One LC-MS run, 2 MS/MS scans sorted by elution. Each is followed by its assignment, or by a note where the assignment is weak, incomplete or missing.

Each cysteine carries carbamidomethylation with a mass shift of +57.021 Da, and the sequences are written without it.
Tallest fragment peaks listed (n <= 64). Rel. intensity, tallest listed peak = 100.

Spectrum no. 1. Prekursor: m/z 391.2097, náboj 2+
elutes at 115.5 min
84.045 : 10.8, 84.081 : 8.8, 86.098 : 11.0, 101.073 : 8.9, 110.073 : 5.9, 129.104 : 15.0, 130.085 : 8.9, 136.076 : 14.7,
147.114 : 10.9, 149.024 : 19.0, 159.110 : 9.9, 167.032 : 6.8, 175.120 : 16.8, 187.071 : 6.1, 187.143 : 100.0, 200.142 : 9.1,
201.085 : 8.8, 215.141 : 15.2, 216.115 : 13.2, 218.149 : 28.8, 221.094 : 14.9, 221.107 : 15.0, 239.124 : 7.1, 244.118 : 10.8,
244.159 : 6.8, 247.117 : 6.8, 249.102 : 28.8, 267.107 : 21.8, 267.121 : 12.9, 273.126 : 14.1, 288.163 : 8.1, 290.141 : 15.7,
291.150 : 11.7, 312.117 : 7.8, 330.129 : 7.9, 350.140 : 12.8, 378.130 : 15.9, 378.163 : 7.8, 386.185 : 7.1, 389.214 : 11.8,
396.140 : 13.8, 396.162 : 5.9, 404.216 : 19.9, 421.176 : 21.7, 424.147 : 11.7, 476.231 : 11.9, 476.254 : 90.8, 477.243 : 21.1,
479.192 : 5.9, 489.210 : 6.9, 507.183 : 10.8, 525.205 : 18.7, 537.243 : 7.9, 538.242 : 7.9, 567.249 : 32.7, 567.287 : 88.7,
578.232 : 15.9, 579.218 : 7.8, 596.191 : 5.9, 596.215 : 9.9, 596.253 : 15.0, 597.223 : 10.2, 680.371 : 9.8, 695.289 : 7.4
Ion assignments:
84.045 imm(E-H2O)
84.081 imm(K-NH3)
86.098 imm(L/I)
129.104 y1-H2O
130.085 y1-NH3
136.076 imm(Y)
147.114 y1
187.143 a2
200.142 y2-H2O
215.141 b2
218.149 y2
350.140 YGE internal
404.216 y4
421.176 YGEA internal
567.287 y5
680.371 y6
Top candidate: TLYGEAK (90%)

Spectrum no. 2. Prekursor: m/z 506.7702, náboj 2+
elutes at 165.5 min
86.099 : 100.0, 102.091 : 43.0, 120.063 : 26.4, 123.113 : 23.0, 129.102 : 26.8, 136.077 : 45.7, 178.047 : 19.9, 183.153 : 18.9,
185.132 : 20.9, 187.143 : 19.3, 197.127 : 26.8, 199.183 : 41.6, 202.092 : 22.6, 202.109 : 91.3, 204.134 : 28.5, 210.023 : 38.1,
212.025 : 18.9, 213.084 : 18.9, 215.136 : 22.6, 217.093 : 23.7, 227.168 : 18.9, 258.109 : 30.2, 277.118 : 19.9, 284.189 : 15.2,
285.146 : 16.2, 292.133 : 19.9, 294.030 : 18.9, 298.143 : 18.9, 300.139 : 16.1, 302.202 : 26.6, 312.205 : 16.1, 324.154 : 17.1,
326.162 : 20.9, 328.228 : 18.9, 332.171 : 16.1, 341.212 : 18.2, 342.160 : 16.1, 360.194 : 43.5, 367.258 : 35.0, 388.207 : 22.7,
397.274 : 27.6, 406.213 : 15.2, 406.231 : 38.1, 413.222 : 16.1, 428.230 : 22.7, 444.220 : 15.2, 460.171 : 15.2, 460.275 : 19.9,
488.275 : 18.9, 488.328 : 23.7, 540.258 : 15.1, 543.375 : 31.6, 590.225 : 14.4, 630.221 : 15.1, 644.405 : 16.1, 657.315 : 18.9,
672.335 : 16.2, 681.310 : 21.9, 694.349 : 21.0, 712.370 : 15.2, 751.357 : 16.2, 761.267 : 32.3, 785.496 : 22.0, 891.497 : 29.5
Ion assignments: none made
Top candidate: not identified

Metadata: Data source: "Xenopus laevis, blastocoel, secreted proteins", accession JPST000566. Sample: Xenopus laevis. Proteome analysis of blastocoel fluid from Xenopus laevis embryos to identify secreted proteins, using sensitive nanoLC-MS/MS with miniaturized spray columns. Enzyme used for proteolysis: trypsin.